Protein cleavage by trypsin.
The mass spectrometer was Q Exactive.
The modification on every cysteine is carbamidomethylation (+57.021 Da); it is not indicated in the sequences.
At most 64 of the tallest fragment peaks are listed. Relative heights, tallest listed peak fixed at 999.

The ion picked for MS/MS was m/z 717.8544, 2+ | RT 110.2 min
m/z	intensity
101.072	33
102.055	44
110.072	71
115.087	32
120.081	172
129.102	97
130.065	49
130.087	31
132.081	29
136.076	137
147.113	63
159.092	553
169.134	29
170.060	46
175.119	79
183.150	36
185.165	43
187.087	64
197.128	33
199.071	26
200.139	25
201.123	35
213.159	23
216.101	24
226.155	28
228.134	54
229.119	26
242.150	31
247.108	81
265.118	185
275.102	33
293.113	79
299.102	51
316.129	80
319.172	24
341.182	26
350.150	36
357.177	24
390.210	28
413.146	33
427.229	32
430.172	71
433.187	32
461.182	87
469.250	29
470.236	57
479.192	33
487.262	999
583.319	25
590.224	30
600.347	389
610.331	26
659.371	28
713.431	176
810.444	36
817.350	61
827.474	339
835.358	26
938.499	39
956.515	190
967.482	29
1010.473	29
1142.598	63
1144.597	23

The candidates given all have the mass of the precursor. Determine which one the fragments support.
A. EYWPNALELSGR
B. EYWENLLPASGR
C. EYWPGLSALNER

Pick B, EYWENLLPASGR.

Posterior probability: 99%
Explained peaks: 487.26 = y5, 159.09 = imm(W), 600.35 = y6, 827.47 = y8, 956.52 = y9, 265.12 = a2, 713.43 = y7, 136.08 = imm(Y), 461.18 = b3-H2O, 316.13 = internal WE, 293.11 = b2, 175.12 = y1, 430.17 = internal WEN, 1142.60 = y10, 817.35 = b6-H2O, 470.24 = y5-NH3, 228.13 = internal NL, 102.06 = a1, 938.50 = y9-H2O, 350.15 = internal YW, 810.44 = y8-NH3, 479.19 = b3, 275.10 = b2-H2O, 590.22 = b4-H2O, 469.25 = y5-H2O, 390.21 = y4, 835.36 = b6, 200.14 = internal NL-CO, 583.32 = y6-NH3, 319.17 = y3, 357.18 = internal ENL